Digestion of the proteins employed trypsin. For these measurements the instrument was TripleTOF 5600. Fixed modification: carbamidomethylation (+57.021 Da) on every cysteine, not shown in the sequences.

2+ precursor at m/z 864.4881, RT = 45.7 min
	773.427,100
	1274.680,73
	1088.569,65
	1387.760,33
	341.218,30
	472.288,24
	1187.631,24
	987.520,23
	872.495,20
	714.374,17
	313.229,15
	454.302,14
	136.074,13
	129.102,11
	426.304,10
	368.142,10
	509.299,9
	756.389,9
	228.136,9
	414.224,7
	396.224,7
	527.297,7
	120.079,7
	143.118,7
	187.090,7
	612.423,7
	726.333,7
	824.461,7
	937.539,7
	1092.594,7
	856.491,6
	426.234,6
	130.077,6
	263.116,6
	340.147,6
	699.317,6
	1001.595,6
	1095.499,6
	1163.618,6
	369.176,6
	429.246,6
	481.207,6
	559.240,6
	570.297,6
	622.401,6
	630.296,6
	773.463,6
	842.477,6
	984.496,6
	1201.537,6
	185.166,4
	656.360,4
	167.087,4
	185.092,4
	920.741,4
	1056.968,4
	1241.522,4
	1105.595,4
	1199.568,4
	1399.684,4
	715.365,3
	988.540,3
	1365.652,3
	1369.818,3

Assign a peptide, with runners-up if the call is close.
GLGILSVTDVPGFPSLR
Confidence in the match: 99%

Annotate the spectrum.
120.079 = immonium F, 143.118 = a_2, 185.092 = int(PS), 228.136 = b_3, 341.218 = b_4, 369.176 = int(DVPG), 426.304 = a_5, 454.302 = b_5, 472.288 = y_4, 622.401 = b_7-H2O, 756.389 = y_7-NH3, 773.427 = y_7, 856.491 = b_9, 872.495 = y_8, 937.539 = b_10-H2O, 987.520 = y_9, 1088.569 = y_10, 1187.631 = y_11, 1274.680 = y_12, 1387.760 = y_13

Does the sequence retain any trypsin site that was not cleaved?
No.

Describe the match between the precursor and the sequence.
Calc. m/z 864.4882, error -0.1 ppm.

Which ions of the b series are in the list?
b3, b4, b5 and b9.

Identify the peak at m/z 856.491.
m/z 856.491 is b_9: the first 9 residues (GLGILSVTD), charge 1+.